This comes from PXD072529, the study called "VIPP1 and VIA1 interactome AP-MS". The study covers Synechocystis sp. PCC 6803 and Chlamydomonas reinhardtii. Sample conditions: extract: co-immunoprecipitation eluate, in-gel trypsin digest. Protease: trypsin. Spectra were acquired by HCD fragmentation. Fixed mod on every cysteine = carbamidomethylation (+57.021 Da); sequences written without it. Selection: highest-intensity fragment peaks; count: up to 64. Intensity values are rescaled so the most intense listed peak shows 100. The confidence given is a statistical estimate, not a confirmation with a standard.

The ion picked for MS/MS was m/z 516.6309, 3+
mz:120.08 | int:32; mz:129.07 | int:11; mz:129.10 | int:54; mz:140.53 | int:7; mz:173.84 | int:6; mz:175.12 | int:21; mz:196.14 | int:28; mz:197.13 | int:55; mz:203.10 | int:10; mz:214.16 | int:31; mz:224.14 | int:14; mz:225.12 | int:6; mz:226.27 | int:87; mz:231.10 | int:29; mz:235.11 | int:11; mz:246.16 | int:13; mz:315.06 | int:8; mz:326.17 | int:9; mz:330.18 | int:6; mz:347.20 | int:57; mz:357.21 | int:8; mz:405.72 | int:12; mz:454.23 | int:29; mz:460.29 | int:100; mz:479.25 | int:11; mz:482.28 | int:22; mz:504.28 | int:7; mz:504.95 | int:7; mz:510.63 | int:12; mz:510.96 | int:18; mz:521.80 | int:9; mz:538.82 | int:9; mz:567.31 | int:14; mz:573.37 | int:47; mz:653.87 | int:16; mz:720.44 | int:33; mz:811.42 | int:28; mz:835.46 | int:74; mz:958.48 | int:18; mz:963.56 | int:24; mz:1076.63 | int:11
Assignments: 175.12 is y1; 246.16 is y2; 347.20 is y3; 460.29 is y4; 573.37 is y5; 720.44 is y6; 835.46 is y7; 963.56 is y8; 482.28 is y8^2+; 1076.63 is y9; 538.82 is y9^2+; 653.87 is y11^2+; 357.21 is b6^2+; 330.18 is y3-17; 224.14 is b2-18; 225.12 is b2-17; 326.17 is b3-17; 454.23 is b4-18; 567.31 is b5-18; 811.42 is b7-17; 405.72 is b7-18^2+; 958.48 is b8-17; 479.25 is b8-18^2+; 214.16 is a2; 510.63 is p-18^3+; 203.10 is TE-28 internal; 231.10 is TE internal; 504.28 is IKDF internal; 120.08 is imm(F); 510.96 is p-18^3+ M+1
First choice: QITEIKDFLLTAR
Conf.: 0.99
Alternatives: none in contention
Chemical formula: C70H118N18O21 | Theoretical neutral mass: 1546.8719 Da | Precursor mass error: -0.7 ppm | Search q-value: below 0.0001 | Species: Chlamydomonas reinhardtii | Stretches of unproven order: Q1-I2, T3-E4